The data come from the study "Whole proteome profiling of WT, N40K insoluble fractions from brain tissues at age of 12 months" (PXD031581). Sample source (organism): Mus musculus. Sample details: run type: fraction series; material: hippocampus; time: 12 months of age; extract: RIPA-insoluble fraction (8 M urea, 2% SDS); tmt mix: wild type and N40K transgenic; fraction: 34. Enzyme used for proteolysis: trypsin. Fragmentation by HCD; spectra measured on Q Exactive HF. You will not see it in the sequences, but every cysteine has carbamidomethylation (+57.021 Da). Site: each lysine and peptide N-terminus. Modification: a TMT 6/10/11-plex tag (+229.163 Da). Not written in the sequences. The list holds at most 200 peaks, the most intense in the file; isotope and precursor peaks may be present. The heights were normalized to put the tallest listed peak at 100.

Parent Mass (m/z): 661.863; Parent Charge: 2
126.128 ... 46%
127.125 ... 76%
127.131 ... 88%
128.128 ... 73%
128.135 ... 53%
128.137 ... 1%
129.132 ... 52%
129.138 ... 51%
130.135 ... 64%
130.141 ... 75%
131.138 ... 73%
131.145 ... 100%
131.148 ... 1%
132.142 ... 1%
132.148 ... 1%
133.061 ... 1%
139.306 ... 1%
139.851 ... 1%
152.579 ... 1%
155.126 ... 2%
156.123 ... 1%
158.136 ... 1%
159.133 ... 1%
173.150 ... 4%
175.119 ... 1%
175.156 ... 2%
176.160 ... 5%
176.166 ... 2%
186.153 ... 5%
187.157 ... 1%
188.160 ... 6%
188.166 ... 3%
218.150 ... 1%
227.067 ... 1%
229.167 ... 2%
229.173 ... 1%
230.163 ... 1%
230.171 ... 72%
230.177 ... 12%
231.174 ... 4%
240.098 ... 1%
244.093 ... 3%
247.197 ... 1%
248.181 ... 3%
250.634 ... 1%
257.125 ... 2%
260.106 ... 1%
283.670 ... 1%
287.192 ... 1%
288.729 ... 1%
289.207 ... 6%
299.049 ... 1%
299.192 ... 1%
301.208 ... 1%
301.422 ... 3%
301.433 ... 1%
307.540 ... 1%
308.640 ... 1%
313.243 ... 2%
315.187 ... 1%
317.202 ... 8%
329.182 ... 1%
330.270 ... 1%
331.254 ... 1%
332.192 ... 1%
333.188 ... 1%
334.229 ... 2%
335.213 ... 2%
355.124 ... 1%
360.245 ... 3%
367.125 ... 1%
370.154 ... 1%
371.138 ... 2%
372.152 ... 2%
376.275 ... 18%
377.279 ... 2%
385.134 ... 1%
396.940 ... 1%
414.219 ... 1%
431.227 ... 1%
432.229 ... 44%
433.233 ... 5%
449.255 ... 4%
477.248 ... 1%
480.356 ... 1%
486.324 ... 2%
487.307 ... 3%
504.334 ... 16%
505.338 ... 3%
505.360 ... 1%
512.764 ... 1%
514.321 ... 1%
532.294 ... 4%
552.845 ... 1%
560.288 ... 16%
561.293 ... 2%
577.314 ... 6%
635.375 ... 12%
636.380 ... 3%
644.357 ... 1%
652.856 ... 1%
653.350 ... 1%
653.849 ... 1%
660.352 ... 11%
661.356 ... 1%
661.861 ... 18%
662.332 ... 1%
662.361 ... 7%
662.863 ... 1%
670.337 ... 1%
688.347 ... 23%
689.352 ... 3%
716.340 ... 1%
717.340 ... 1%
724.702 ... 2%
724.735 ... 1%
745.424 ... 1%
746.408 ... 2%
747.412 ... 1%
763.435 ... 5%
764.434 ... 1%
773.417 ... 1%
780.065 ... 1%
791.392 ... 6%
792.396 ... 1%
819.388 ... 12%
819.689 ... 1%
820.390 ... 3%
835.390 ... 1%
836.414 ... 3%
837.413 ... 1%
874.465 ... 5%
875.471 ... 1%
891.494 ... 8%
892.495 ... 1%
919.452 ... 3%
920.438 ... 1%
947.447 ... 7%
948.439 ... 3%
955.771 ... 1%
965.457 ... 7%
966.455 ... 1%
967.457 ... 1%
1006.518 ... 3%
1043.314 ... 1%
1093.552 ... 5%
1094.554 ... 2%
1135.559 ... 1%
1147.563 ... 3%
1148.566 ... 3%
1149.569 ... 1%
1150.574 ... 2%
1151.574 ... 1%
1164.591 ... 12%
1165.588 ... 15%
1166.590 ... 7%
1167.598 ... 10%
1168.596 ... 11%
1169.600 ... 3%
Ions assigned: 376.28 y1 +K, 504.33 y2 +Q, 635.38 y3 +M, 763.44 y4 +Q, 891.49 y5 +Q, 1006.52 y6 +D, 317.20 b1 +S, 432.23 b2 +D, 560.29 b3 +Q, 688.35 b4 +Q, 819.39 b5 +M, 947.45 b6 +Q, 486.32 y2-H2O, 487.31 y2-NH3, 745.42 y4-H2O, 746.41 y4-NH3, 874.47 y5-NH3, 414.22 b2-H2O, 670.34 b4-H2O, 289.21 a1, 532.29 a3, 660.35 a4, 791.39 a5, 919.45 a6, 652.86 precursor-H2O^2, 653.35 precursor-NH3^2, 661.86 precursor^2, 244.09 int(DQ), 257.13 int(QQ), 260.11 int(QM), 372.15 int(DQQ), 230.17 whole tag, 126.13 reporter, 127.13 reporter, 127.13 reporter, 128.13 reporter, 128.14 reporter, 128.14 reporter, 129.13 reporter, 129.14 reporter, 130.14 reporter, 130.14 reporter, 131.14 reporter, 131.15 reporter, 131.15 reporter, 132.14 reporter 13C, 132.15 reporter 13C, 231.17 whole tag 13C, 377.28 y1 13C, 433.23 b2 13C, 505.34 y2 13C, 561.29 b3 13C, 636.38 y3 13C, 653.85 precursor-NH3^2 13C, 661.36 a4 13C, 662.36 precursor^2 13C, 662.86 precursor^2 13C2, 689.35 b4 13C, 747.41 y4-NH3 13C, 764.43 y4 13C, 792.40 a5 13C, 820.39 b5 13C, 875.47 y5-NH3 13C, 892.50 y5 13C
Ranking:
- SDQQMQK (99%)
Mods: only the fixed ones
Calculated mass: 1321.7066 Da
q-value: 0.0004
From protein: Probable rRNA-processing protein EBP2 (Ebna1bp2, Q9D903)
Position in protein: 143-149
Species: Mus musculus
Observed mass: 1321.711 Da
Order taken from the database: none